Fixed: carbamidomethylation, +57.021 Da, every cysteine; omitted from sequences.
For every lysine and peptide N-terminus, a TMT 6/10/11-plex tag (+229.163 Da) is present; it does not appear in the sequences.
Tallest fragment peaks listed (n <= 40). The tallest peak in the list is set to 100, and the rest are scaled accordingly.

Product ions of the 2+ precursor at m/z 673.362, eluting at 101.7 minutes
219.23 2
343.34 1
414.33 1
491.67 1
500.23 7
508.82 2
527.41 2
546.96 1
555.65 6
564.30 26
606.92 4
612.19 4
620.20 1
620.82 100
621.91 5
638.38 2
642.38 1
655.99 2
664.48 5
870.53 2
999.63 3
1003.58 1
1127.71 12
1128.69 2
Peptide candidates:
- IALDNNEQIS - 0.90
PTMs: only the fixed ones | Formula: C54[13C]4H97N14[15N]O21 | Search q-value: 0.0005 | Protein: Multisubstrate pseudouridine synthase 7 (PAPYR_1242, A0ABQ8USG0) | Position in protein: 804-813 | Observed mass: 1344.709 Da
Annotation: y2 (219.23), b1 (343.34), b2 (414.33), b3 (527.41), p-H2O++ (664.48), b6 (870.53), b7 (999.63), b8 (1127.71), b8 isotope (1128.69)

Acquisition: The sample derives from Paratrimastix pyriformis. Experimental condition: material: cells; tmt channels: differential centrifugation subcellular fractions (LOPIT). Proteolytic enzyme: trypsin. Mass spectrometer Orbitrap Fusion, fragmentation CID. Fragment masses are of low resolution, good to about 0.5 m/z.